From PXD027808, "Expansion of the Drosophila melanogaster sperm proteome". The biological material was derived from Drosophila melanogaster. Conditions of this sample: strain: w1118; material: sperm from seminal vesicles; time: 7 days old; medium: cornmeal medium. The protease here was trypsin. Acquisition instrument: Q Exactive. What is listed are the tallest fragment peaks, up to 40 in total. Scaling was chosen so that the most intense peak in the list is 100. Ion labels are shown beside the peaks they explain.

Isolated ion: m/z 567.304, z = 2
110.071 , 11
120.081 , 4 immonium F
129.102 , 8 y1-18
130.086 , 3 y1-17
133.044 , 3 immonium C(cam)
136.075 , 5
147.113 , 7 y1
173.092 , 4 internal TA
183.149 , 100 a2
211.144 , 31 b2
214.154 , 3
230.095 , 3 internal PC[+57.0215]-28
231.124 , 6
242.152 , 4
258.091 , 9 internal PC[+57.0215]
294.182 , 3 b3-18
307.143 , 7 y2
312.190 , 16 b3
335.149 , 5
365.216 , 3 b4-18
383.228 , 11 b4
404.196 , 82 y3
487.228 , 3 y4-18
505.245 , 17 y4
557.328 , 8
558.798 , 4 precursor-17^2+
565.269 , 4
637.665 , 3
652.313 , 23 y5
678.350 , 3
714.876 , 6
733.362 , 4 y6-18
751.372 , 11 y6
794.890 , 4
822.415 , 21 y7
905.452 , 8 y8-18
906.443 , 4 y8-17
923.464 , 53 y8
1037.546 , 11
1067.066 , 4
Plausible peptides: {"PITAVFTPC[+57.0215]K": "very high, 99%"}
Mods: carbamidomethylation on C9; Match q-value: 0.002; Protein match: RING-type E3 ubiquitin transferase (Kpc1, Q9VFC4); Measured neutral mass: 1132.593 Da